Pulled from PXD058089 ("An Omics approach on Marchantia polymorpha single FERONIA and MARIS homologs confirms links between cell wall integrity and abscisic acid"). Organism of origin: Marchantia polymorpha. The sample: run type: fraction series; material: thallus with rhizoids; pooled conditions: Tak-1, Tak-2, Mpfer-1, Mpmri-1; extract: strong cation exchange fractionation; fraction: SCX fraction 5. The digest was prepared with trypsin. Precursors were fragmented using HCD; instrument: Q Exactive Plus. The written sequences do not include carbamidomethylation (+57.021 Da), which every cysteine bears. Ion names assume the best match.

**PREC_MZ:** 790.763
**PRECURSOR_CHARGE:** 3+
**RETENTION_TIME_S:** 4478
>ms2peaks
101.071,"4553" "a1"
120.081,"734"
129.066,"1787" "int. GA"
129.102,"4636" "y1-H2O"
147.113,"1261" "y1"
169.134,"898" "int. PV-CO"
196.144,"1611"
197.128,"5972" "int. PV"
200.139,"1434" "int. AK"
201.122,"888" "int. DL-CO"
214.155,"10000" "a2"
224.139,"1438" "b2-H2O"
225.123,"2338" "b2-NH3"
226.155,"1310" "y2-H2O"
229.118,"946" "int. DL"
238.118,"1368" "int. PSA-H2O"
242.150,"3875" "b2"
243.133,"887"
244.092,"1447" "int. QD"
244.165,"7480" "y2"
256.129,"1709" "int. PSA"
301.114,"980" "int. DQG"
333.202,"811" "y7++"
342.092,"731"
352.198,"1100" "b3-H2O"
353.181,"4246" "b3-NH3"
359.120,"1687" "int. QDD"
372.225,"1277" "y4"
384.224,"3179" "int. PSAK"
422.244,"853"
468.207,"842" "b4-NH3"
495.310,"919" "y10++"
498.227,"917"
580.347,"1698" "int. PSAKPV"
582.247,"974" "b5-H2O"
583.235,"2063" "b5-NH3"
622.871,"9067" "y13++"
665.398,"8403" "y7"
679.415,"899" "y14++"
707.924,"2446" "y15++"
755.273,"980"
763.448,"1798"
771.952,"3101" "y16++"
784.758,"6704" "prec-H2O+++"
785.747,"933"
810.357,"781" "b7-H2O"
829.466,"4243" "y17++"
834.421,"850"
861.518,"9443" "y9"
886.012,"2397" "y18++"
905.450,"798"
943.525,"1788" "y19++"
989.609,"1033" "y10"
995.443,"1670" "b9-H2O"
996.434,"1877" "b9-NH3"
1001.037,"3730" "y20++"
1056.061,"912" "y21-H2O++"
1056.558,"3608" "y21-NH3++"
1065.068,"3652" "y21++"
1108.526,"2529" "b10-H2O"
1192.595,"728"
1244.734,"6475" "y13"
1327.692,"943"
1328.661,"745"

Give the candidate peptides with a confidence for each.
QIQDDLDQGLPSAKPVPPVGAPK (high)

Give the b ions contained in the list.
b2.

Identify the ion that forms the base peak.
Ion a2 is the peak at m/z 214.155: the first 2 residues (QI), charge 1+, minus CO.

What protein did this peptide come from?
Probable bifunctional methylthioribulose-1-phosphate dehydratase/enolase-phosphatase E1 (Mp_7g11240, A0AAF6BYC7), residues 372 to 394.

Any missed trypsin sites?
No.